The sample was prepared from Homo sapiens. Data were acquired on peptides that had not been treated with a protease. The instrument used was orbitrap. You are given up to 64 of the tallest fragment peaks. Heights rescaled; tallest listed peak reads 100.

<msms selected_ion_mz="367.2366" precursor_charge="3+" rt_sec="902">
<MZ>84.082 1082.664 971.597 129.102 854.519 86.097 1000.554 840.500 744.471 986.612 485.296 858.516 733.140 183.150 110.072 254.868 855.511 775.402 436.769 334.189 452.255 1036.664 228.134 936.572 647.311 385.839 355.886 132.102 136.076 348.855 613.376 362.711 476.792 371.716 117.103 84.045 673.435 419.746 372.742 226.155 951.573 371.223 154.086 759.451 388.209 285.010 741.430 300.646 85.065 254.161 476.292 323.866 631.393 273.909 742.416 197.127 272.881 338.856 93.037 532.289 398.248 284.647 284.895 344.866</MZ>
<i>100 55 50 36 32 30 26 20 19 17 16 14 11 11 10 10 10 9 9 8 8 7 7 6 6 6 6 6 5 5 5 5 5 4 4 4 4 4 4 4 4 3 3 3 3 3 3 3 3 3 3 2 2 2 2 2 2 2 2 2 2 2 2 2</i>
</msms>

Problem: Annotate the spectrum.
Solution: 84.045 is immonium E-H2O | 84.082 is immonium K-NH3 | 86.097 is immonium L/I | 132.102 is y1 | 371.223 is y3-H2O | 372.742 is y6++ | 436.769 is y7++ | 476.292 is b8-NH3++ | 673.435 is y5 | 744.471 is y6 | 840.500 is b7 | 854.519 is y7-H2O | 855.511 is y7-NH3 | 951.573 is b8-NH3 | 971.597 is y8

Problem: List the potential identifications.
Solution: KVQAKREKL (confidence 99%)

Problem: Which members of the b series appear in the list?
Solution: b7.